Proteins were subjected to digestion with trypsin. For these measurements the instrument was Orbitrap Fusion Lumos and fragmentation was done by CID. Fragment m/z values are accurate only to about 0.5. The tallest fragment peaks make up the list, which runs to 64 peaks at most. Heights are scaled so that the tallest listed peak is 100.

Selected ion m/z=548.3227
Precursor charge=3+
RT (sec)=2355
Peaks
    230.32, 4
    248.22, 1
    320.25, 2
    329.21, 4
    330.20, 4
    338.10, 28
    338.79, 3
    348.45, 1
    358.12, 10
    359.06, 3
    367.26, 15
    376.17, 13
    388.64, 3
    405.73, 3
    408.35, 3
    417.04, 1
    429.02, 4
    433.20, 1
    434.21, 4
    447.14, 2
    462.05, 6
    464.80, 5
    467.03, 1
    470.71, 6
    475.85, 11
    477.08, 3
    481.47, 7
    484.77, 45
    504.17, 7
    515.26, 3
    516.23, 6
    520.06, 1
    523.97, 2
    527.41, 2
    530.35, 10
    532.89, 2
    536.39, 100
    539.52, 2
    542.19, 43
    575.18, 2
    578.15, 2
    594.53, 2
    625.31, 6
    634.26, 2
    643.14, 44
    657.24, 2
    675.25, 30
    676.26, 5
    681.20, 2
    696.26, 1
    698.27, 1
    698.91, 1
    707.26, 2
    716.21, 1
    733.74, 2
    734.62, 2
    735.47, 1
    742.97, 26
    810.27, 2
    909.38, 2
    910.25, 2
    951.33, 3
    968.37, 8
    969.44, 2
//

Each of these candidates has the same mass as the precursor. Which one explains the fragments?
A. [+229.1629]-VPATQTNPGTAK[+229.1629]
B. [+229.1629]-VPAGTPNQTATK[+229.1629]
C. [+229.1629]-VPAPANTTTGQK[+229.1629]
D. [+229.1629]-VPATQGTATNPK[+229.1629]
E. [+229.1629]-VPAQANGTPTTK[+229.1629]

Choice E, [+229.1629]-VPAQANGTPTTK[+229.1629].

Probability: 0.99
Fragment ions: 484.77: b8²⁺, 542.19: prec-H2O³⁺, 675.25: y4, 338.10: y4²⁺, 376.17: y1, 475.85: b8-H2O²⁺, 358.12: y1-H2O, 968.37: b8, 625.31: b4, 676.26: y4 M+1, 329.21: b1, 434.21: b7²⁺, 359.06: y1-H2O M+1, 405.73: b6²⁺, 634.26: b11²⁺, 578.15: y3, 969.44: b8 M+1